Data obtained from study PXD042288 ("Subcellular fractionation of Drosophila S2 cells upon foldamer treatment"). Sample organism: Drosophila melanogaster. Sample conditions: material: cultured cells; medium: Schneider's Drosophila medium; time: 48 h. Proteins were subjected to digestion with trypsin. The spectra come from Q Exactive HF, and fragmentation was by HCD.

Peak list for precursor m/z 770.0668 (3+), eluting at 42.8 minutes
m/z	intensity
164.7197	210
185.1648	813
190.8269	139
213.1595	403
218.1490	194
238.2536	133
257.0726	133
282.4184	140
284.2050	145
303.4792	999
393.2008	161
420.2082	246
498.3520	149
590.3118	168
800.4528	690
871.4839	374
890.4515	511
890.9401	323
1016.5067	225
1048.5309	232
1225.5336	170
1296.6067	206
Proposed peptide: IVTNTPAVHM[+15.9949]EEVAPLAVSDAK, probability 90%
Monoisotopic mass: 2307.1780 Da | Matched intensity: 54% | Cleavages seen: 7 of 21 | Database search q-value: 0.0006 | Source protein: U3 small nucleolar ribonucleoprotein protein MPP10 (Dmel\CG13097, Q9VLK1) | Position in protein: 514-535
Identified fragments: a2 (185.1648); b2 (213.1595); y2 (218.1490); y4 (420.2082); y6 (590.3118); y8 (800.4528); y9 (871.4839); y17^2+ (890.4515); y20^2+ (1048.5309)